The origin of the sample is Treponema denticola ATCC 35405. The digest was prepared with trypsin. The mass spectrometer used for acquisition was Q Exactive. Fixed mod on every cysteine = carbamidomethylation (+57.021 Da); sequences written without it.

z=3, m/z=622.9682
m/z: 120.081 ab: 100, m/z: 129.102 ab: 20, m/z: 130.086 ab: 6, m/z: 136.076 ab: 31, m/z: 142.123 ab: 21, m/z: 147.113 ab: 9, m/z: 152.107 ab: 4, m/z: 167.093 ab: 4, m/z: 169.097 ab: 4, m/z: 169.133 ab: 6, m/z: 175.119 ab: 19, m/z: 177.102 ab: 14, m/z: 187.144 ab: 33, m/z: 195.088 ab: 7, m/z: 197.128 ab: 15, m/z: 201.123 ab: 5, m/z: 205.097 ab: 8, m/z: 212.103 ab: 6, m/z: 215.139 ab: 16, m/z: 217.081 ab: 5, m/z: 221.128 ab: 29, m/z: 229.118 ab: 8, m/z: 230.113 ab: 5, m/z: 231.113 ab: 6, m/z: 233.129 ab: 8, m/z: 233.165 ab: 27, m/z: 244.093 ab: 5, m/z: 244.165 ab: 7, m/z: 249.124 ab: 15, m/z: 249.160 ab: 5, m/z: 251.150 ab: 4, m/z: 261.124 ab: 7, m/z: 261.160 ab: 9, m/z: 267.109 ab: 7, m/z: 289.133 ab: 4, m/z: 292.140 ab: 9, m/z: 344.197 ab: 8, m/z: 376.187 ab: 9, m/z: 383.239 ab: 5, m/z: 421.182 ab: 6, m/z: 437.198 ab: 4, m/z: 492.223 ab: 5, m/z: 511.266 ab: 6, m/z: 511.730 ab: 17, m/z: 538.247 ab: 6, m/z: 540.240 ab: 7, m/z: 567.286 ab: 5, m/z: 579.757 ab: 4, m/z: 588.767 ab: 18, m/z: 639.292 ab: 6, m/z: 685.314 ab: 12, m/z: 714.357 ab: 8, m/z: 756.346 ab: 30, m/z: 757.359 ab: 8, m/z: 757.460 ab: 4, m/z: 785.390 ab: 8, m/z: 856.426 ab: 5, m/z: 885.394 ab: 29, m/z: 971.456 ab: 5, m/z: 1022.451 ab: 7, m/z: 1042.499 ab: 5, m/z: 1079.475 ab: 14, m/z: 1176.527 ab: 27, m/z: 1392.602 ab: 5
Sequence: ITFLDTPGHEAFTMMR (confidence 99%)
Modifications: none; Formula: C83H127N21O24S2; Theoretical neutral mass: 1865.8804 Da; Mass error: +1.3 ppm; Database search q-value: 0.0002; Protein: Translation initiation factor IF-2 (infB, Q73NP6); Taxon: Treponema denticola; Precursor neutral mass: 1865.883 Da; Residues the ladder does not order: I1-T2, F3-L4
Matched peaks: Imm-F (120.081), int GH-CO (167.093), y1 (175.119), a2 (187.144), int GH (195.088), b2-H2O (197.128), int LD-CO (201.123), b2 (215.139), int DT (217.081), int TF-CO (221.128), int LD (229.118), int TF-H2O (231.113), int FL-CO (233.165), int TF (249.124), int FL (261.160), int HE (267.109), y2-NH3 (289.133), int PGH (292.140), b3-H2O (344.197), int FLD (376.187), int PGHE (421.182), y3 (437.198), int PGHEA (492.223), y8++ (511.730), y4 (538.247), y9++ (540.240), y10-H2O++ (579.757), y10++ (588.767), y11++ (639.292), y5 (685.314), y6 (756.346), y7 (885.394), y8 (1022.451), y9 (1079.475), y10 (1176.527), y12 (1392.602)